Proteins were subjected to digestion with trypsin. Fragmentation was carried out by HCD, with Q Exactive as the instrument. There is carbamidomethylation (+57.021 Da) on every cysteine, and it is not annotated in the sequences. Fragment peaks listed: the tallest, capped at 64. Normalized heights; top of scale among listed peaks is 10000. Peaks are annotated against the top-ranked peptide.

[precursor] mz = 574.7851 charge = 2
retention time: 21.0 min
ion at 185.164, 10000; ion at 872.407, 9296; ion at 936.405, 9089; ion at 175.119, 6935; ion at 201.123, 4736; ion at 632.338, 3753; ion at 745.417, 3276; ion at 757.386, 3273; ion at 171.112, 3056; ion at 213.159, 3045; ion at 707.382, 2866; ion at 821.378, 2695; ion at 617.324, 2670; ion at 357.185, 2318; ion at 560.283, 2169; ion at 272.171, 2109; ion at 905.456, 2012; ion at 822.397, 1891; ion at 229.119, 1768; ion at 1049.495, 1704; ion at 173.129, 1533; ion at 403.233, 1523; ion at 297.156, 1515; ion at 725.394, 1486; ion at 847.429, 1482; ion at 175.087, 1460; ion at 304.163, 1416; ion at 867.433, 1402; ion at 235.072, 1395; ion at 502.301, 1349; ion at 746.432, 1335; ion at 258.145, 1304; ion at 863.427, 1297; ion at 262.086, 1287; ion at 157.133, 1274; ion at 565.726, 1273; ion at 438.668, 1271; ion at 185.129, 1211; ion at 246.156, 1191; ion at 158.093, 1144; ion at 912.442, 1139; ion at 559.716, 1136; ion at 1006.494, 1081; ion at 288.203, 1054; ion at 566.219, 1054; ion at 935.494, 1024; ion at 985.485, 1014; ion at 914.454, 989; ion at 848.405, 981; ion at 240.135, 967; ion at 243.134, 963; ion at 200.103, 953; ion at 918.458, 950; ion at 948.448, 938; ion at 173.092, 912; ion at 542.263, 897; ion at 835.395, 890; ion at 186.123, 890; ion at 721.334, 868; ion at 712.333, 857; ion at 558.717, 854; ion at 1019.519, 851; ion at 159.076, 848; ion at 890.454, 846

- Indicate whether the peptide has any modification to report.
  Yes, namely oxidation on M5.

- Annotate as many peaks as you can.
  [(175.119, "y1 +R"), (304.163, "y2 +E"), (403.233, "y3 +V"), (502.301, "y4 +V"), (617.324, "y5 +D"), (821.378, "y7 +GM(ox)"), (936.405, "y8 +D"), (1049.495, "y9 +L"), (213.159, "b2 +VL"), (158.093, "y1-NH3"), (757.386, "y7-CH4SO"), (872.407, "y8-CH4SO"), (185.164, "a2")]

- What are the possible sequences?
  VLDGM(ox)DVVER
Confidence: confident
Also possible: none in contention

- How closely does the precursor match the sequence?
  Taking 574.7844 as the calculated m/z, the error equals +1.2 ppm.

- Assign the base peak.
  Assignment for m/z 185.164: a2, i.e. the first 2 residues (VL), charge 1+, minus CO.

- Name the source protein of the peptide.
  Peptidyl-prolyl cis-trans isomerase CYP26-2, chloroplastic (LOC104238142, A0A1U7XW54, Nicotiana sylvestris), residues 271 to 280; number of other genes with the same peptide: 2.

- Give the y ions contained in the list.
  y1, y2, y3, y4, y5, y7, y8 and y9.